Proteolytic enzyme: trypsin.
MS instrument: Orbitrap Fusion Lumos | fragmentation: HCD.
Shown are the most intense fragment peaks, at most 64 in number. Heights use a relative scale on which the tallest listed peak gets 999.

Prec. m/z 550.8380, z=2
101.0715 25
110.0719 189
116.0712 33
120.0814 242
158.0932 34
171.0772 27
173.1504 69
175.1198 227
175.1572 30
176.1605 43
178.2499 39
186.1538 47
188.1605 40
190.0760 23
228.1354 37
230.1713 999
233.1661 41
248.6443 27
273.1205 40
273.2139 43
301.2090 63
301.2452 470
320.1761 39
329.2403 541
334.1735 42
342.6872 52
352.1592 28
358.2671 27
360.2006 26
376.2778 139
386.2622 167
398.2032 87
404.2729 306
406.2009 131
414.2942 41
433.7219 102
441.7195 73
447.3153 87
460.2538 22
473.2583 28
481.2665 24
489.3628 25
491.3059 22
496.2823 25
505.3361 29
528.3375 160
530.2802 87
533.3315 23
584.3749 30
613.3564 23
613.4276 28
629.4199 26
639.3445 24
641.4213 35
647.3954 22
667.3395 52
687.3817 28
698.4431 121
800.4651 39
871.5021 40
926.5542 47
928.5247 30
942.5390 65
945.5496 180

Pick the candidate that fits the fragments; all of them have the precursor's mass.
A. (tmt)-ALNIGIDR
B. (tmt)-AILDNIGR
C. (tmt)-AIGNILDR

Choice A, (tmt)-ALNIGIDR. Tally of matched b and y ions: 10 for A, 6 for B and 7 for C.

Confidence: 99%
Peak assignments: 230.17 = cleaved tag; 175.12 = y1; 528.34 = b3; 698.44 = b5; 301.21 = b1; 926.55 = b7; 273.21 = a1; 414.29 = b2; 273.12 = y2-17; 800.47 = y7; 641.42 = b4; 158.09 = y1-17; 613.43 = a4; 687.38 = y6; 460.25 = y4